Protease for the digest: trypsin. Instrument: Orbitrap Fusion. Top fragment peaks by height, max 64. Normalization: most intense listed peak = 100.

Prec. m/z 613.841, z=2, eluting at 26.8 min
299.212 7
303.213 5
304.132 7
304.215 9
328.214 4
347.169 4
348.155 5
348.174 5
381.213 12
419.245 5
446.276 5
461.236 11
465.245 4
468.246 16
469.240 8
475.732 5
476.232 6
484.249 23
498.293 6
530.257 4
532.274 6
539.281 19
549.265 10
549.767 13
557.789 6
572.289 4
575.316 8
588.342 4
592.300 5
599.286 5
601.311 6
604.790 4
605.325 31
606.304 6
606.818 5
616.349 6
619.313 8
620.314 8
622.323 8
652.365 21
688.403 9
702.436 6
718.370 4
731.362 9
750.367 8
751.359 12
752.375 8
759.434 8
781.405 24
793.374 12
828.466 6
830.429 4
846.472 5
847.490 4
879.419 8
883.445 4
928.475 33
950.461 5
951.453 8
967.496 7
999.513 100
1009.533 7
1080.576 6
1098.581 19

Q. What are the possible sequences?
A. KVAFELASYAK
Chance of being right: 0.99

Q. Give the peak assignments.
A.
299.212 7 ?
303.213 5 ?
304.132 7 ?
304.215 9 ?
328.214 4 ?
347.169 4 ?
348.155 5 internal AFE
348.174 5 ?
381.213 12 y3
419.245 5 ?
446.276 5 b4
461.236 11 internal AFEL
465.245 4 ?
468.246 16 y4
469.240 8 ?
475.732 5 ?
476.232 6 ?
484.249 23 ?
498.293 6 ?
530.257 4 ?
532.274 6 b10-NH3^2
539.281 19 y5
549.265 10 ?
549.767 13 ?
557.789 6 ?
572.289 4 ?
575.316 8 b5
588.342 4 ?
592.300 5 ?
599.286 5 ?
601.311 6 ?
604.790 4 ?
605.325 31 precursor-NH3^2
606.304 6 ?
606.818 5 ?
616.349 6 ?
619.313 8 ?
620.314 8 ?
622.323 8 ?
652.365 21 y6
688.403 9 b6
702.436 6 ?
718.370 4 ?
731.362 9 ?
750.367 8 ?
751.359 12 ?
752.375 8 ?
759.434 8 b7
781.405 24 y7
793.374 12 ?
828.466 6 b8-H2O
830.429 4 ?
846.472 5 b8
847.490 4 ?
879.419 8 ?
883.445 4 ?
928.475 33 y8
950.461 5 ?
951.453 8 ?
967.496 7 ?
999.513 100 y9
1009.533 7 b9
1080.576 6 b10
1098.581 19 y10

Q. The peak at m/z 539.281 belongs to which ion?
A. At m/z 539.281: y5, corresponding to the last 5 residues (ASYAK), charge 1+.

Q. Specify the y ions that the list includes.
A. y3, y4, y5, y6, y7, y8, y9 and y10.